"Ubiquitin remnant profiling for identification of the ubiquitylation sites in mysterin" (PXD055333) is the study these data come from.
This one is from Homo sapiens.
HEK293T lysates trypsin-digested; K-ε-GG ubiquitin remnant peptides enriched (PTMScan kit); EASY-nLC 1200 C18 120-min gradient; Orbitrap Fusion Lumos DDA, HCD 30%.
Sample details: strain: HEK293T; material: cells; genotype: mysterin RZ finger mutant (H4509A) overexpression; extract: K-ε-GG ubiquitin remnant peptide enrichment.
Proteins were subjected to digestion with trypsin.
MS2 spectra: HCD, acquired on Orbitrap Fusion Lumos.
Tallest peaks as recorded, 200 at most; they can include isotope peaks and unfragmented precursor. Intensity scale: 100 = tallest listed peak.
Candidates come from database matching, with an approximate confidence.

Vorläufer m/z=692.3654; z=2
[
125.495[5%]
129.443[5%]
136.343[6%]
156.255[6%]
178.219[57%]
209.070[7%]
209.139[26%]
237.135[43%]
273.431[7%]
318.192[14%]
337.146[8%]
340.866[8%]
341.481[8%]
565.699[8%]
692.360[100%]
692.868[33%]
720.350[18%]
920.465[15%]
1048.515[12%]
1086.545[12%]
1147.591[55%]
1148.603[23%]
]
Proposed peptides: {"HVVQSISTQQEK": "probable"}
Molecular formula: C58H98N18O21 | Monoisotopic mass: 1382.7154 Da | Error: +0.6 ppm | Backbone bonds with an ion: 4 of 11 | Precursor neutral mass: 1382.716 Da
Assigned peaks: y(6) (720.350), y(8) (920.465), y(9) (1048.515), y(10) (1147.591), b(2) (237.135), b(3)-H2O (318.192), a(2) (209.139), parent^2 (692.360), parent^2+i (692.868), y(10)+i (1148.603)